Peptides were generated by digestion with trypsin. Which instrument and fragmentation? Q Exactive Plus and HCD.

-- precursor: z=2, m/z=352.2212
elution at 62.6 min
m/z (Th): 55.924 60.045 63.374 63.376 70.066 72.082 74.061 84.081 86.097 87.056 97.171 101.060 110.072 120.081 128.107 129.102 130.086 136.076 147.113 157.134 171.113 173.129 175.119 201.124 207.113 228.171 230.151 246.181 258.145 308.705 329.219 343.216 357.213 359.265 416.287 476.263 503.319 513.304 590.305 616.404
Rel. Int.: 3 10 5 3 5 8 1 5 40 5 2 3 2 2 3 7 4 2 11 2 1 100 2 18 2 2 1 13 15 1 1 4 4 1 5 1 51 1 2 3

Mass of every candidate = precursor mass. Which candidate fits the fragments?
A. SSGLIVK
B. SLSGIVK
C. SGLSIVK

SLSGIVK, labeled B. Matching the b and y ions to the spectrum gives 5 for A, 8 for B and 6 for C.

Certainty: 0.99
What each peak is: 60.045 is a1, 72.082 is imm V, 84.081 is imm K-NH3, 86.097 is imm L/I, 129.102 is y1-H2O, 130.086 is y1-NH3, 147.113 is y1, 171.113 is int GI, 173.129 is a2, 201.124 is b2, 228.171 is y2-H2O, 246.181 is y2, 258.145 is int LSG, 308.705 is y6++, 343.216 is prec-H2O++, 357.213 is int SGIV, 359.265 is y3, 416.287 is y4, 503.319 is y5, 616.404 is y6